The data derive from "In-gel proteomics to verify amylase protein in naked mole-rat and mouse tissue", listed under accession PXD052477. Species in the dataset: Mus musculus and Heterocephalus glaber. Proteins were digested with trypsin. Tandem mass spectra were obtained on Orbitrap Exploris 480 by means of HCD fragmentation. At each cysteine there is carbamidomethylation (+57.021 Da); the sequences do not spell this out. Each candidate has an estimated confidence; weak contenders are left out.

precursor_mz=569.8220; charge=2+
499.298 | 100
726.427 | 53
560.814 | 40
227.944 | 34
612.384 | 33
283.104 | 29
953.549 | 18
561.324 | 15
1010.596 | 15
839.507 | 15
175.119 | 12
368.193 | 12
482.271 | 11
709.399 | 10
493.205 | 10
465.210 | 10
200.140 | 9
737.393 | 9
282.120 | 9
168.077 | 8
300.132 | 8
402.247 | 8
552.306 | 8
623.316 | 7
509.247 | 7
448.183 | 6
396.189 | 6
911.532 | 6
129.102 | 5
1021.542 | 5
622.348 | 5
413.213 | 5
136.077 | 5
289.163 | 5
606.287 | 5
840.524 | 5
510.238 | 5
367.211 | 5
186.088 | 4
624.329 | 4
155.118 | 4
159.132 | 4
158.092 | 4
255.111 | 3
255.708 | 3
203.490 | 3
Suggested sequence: QGNLNLPLNR [high]
Modified residues: none
Formula: C48H83N17O15
Calculated monoisotopic mass: 1137.6255 Da
Precursor error: +3.5 ppm
Bonds covered: 8 of 9
Neutral mass: 1137.629 Da
Peak identities: 158.092 a2; 168.077 b2-18; 175.119 y1; 186.088 b2; 282.120 b3-18; 283.104 b3-17; 289.163 y2; 300.132 b3; 396.189 b4-17; 402.247 y3; 413.213 b4; 482.271 y4-17; 499.298 y4; 509.247 b5-18; 510.238 b5-17; 560.814 parent-18(2+); 612.384 y5; 623.316 b6-17; 709.399 y6-17; 726.427 y6; 737.393 b7; 839.507 y7; 953.549 y8